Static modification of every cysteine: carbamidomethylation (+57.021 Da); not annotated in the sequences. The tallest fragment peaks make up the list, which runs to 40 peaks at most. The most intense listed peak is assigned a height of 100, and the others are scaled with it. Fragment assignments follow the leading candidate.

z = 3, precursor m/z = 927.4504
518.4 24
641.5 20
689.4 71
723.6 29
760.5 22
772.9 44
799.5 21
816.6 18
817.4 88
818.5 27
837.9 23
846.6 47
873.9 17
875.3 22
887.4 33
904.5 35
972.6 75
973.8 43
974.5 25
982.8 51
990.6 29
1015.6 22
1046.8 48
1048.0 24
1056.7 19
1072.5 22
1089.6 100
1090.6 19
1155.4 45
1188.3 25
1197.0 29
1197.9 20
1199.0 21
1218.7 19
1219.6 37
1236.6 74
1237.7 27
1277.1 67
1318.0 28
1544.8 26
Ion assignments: y4+ 518.4 | y6+ +GN 689.4 | y7+ +A 760.5 | y8+ +G 817.4 | y9+ +S 904.5 | y11+ +GQ 1089.6 | y12+ +F 1236.6 | y22++ 1197.0 | b9+ 990.6 | b13++ 723.6 | b14+ +V 1544.8 | b14++ 772.9 | b15++ +F 846.6 | b16++ +G 875.3 | b18++ +QS 982.8 | b20++ +GA 1046.8 | b25++ 1318.0 | y10-NH3+ 1015.6 | y11-NH3+ 1072.5 | y12-NH3+ 1219.6 | b9-H2O+ 972.6 | y8+ isotope 818.5 | b9-H2O+ isotope 973.8 | y11+ isotope 1090.6 | y12+ isotope 1237.7
Peptide call: SGPFGQIFRPD(-18.01)NFVFGQSGAGNNWAK
P(correct): 0.50
Also possible: S(-18.01)GPFGQIFRPDNFVFGQSGAGNNWAK (confidence 0.30)
These differ only in where the modification sits.
Measured neutral mass: 2779.329 Da

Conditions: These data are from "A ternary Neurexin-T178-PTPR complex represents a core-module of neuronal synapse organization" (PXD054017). Species in the dataset: Mus musculus and Rattus norvegicus. Protease: trypsin. MS2 resolution: low (0.5 m/z tolerance).